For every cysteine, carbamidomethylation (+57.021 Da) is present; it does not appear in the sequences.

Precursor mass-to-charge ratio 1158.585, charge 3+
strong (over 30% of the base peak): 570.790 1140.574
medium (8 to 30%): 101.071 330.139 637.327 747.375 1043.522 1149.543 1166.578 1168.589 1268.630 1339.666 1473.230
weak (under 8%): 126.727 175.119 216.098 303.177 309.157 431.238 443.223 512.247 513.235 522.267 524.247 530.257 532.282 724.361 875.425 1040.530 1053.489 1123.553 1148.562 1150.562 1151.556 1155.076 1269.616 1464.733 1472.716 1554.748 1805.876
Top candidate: NSQISPPNSQIPINSQTLSQAQPPAQSQTQQR
Assignment confidence: 0.99
Alternatives: none
Mods: none
Intensity explained: 85%
Cleavages seen: 17 of 31
Neutral mass: 3472.733 Da
Residues the ladder does not order: N1-Q3, N8-Q10, P12-L18, S19-Q20, P24-A25, S27-Q28
Fragment matches:
m/z 101.071: imm Q
m/z 175.119: y1
m/z 216.098: int SQ
m/z 303.177: y2
m/z 309.157: int PPN
m/z 330.139: b3
m/z 431.238: y3
m/z 443.223: b4
m/z 512.247: b5-H2O
m/z 522.267: y9++
m/z 524.247: int PPNSQ
m/z 530.257: b5
m/z 532.282: y4
m/z 570.790: y10++
m/z 637.327: int PPNSQI
m/z 724.361: b7
m/z 747.375: y6
m/z 875.425: y7
m/z 1043.522: y9
m/z 1053.489: b10
m/z 1123.553: y10-NH3
m/z 1140.574: y10
m/z 1148.562: b11-H2O
m/z 1149.543: b11-NH3
m/z 1166.578: b11
m/z 1268.630: y11
m/z 1339.666: y12
m/z 1554.748: y14

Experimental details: The peptides come from proteins digested with trypsin. Frag. method: HCD.